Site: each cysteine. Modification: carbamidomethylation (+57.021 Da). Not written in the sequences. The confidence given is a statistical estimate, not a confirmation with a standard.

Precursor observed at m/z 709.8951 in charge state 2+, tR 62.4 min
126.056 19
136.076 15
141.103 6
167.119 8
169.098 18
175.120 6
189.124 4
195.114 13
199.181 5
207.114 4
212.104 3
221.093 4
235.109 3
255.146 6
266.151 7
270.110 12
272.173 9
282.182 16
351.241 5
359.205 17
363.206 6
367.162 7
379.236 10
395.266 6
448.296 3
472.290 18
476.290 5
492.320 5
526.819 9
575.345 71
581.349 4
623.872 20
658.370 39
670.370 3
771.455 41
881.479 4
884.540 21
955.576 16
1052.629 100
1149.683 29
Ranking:
  GDPPPAILWLSPR | very strong
Molecular formula: C67H103N17O17; Calculated mass: 1417.7718 Da; Precursor mass error: +2.7 ppm; Intensity explained: 88%; Bond coverage: 11 of 12; From protein: Leucine-rich repeat and immunoglobulin-like domain-containing nogo receptor-interacting protein 1 (LINGO1, Q96FE5); Residues: 450-462; Observed mass: 1417.776 Da
What each peak is: 175.120 -> y_1; 272.173 -> y_2; 359.205 -> y_3; 472.290 -> y_4; 658.370 -> y_5; 771.455 -> y_6; 884.540 -> y_7; 955.576 -> y_8; 1052.629 -> y_9; 526.819 -> y_9 2+; 1149.683 -> y_10; 575.345 -> y_10 2+; 623.872 -> y_11 2+; 270.110 -> b_3; 367.162 -> b_4; 255.146 -> y_2-NH3; 141.103 -> internal PA-CO; 167.119 -> internal PP-CO; 169.098 -> internal PA; 195.114 -> internal PP; 266.151 -> internal PPA; 282.182 -> internal PAI; 363.206 -> internal PPPA; 379.236 -> internal PPAI; 395.266 -> internal PAIL; 476.290 -> internal PPPAI; 492.320 -> internal PPAIL; 581.349 -> internal PAILW

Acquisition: The sample comes from Homo sapiens. The technique used to fragment the peptides was HCD.